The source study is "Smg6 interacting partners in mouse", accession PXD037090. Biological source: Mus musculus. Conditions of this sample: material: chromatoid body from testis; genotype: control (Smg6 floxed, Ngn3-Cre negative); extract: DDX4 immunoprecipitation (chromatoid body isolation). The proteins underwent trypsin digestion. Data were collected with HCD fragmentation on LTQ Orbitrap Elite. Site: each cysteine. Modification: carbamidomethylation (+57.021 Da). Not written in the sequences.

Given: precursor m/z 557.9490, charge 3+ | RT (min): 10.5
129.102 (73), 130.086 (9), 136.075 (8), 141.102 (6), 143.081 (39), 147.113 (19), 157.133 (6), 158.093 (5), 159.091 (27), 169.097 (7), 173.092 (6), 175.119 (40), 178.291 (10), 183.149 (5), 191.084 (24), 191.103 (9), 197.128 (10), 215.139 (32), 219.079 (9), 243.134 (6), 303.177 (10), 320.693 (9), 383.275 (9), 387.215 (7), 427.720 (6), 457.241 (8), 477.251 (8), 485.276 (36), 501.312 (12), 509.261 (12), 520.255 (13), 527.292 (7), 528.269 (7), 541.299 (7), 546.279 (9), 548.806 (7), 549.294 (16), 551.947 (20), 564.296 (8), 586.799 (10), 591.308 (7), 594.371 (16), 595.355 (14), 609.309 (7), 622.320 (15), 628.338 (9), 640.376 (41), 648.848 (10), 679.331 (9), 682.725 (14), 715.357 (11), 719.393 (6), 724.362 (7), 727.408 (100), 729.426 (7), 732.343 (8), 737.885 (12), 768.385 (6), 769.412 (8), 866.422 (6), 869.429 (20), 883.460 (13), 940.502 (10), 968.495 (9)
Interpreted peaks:
191.103,y_2
564.296,y_6
679.331,y_7
586.799,y_11++
622.320,y_12++
715.357,y_13++
243.134,b_2
173.092,y_2-H2O
509.261,y_10-H2O++
215.139,a_2
551.947,p-H2O+++
159.091,W immonium
Ranked matches: {"ELWAHKEVDSGTKTA": "probable, 90%"}
Modified residues: none
Elemental formula: C73H114N20O25
Intensity explained: 18%
Bond coverage: 6 of 14
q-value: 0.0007
Source protein: LIM domain-containing protein 2 (Limd2, Q8BGB5)
Protein positions: 114-128